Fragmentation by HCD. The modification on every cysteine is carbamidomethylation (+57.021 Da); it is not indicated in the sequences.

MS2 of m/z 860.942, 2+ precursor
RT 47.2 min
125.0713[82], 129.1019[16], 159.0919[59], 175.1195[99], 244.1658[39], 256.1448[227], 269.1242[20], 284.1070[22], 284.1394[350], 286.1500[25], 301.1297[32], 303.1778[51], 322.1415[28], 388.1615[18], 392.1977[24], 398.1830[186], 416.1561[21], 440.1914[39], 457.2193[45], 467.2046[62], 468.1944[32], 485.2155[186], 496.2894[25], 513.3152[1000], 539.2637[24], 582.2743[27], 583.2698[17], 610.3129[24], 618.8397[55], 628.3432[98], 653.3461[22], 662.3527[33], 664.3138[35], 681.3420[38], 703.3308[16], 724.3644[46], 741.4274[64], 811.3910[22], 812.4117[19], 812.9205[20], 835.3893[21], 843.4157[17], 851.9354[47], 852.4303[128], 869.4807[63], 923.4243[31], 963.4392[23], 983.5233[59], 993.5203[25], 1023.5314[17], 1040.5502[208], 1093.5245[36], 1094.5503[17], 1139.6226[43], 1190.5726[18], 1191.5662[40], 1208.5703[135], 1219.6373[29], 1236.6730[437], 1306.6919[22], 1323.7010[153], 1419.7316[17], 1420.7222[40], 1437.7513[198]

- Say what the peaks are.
    175.1195 y1
  303.1778 y2
  513.3152 y4
  628.3432 y5
  741.4274 y6
  869.4807 y7
  983.5233 y8
  1040.5502 y9
  1139.6226 y10
  1236.6730 y11
  618.8397 y11(2+)
  1323.7010 y12
  662.3527 y12(2+)
  1437.7513 y13
  812.4117 y14(2+)
  284.1394 b2
  398.1830 b3
  485.2155 b4
  582.2743 b5
  681.3420 b6
  1208.5703 b11
  286.1500 y2-NH3
  496.2894 y4-NH3
  1023.5314 y9-NH3
  1219.6373 y11-NH3
  653.3461 y12-H2O(2+)
  1419.7316 y13-H2O
  1420.7222 y13-NH3
  467.2046 b4-H2O
  664.3138 b6-NH3
  963.4392 b9-NH3
  1190.5726 b11-H2O
  256.1448 a2
  457.2193 a4
  851.9354 p-H2O(2+)
  852.4303 p-NH3(2+)
  301.1297 internal WN
  388.1615 internal WNS
  159.0919 immonium W
  812.9205 y14(2+) isotope

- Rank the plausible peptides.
  PWNSPVGNQLDPIQR, probability 99%

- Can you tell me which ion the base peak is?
  The ion y4 gives the peak at m/z 513.3152; it corresponds to the last 4 residues (PIQR), charge 1+.

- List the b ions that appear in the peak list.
  b2, b3, b4, b5, b6 and b11.

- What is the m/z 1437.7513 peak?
  For m/z 1437.7513, the assignment is y13: the last 13 residues (NSPVGNQLDPIQR), charge 1+.

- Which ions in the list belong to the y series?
  y1, y2, y4, y5, y6, y7, y8, y9, y10, y11, y12, y13 and y14.